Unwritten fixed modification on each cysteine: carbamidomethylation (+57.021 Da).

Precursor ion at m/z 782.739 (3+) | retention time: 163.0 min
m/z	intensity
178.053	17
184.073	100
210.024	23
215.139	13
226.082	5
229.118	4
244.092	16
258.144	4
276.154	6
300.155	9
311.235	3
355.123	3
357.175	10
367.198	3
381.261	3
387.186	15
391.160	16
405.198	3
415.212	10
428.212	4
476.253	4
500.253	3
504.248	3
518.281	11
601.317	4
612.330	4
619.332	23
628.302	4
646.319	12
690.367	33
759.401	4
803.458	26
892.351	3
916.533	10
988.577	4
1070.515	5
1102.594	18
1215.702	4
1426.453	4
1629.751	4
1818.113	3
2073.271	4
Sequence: FDQIAALENELDALIATIEEK
Reliability: 0.99
Mods: none
Chemical formula: C104H168N24O37
Matched intensity: 55%
Backbone bonds with an ion: 12 of 20
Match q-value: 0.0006
Organism: Salmo salar
Peptide ends: one end was not made by the enzyme
Order taken from the database: F1-Q3, E8-L11, D12-A13, E20-K21
Peak assignments: y6 at 690.367, y7 at 803.458, y5 at 619.332, y10 at 1102.594, b3 at 391.160, internal DQ at 244.092, y3-H2O at 387.186, internal TI at 215.139, b6 at 646.319, y4 at 518.281, y8 at 916.533, internal DQI at 357.175, internal LDA at 300.155, y2 at 276.154, b7 at 759.401, y5-H2O at 601.317, y2-H2O at 258.144, internal DQIA at 428.212, internal LD at 229.118, a4 at 476.253, b6-H2O at 628.302, b4 at 504.248, y3 at 405.198

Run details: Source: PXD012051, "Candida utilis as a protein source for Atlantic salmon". Species: Salmo salar. Experimental condition: material: blood plasma. Peptides were generated by digestion with trypsin. MS used: Q Exactive.